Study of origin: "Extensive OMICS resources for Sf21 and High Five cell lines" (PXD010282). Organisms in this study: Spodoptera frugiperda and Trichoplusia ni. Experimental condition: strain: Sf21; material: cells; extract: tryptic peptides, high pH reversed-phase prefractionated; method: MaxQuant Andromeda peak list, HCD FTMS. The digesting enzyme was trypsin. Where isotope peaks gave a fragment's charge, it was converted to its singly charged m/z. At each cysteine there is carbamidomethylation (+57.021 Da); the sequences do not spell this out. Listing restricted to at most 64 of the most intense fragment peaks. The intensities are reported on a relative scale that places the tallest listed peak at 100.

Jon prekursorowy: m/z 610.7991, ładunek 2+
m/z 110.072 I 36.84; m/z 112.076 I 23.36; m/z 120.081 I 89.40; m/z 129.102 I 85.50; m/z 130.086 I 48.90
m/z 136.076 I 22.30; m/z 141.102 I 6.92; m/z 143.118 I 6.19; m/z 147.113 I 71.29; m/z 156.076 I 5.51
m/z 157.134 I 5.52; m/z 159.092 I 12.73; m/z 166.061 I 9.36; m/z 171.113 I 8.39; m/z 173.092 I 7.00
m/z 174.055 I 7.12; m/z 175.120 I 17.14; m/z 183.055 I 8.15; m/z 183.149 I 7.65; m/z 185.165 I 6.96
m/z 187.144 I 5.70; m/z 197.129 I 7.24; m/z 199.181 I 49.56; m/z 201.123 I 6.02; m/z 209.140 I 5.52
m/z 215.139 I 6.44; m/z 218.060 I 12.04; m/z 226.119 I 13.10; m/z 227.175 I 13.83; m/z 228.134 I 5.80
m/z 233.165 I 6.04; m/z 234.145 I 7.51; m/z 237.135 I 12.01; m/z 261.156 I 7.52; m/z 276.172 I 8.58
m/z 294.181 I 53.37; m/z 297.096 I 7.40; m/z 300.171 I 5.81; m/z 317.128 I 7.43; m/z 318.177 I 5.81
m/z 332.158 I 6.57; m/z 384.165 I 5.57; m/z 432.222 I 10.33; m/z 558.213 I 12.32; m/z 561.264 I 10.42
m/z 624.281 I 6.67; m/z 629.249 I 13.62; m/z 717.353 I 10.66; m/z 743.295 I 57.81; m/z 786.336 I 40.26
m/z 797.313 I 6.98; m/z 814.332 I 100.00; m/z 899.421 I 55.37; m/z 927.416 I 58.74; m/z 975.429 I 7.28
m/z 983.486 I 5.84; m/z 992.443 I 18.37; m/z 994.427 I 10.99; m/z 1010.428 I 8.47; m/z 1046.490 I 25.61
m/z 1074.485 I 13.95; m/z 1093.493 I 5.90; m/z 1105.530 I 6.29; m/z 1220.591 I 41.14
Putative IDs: no confident match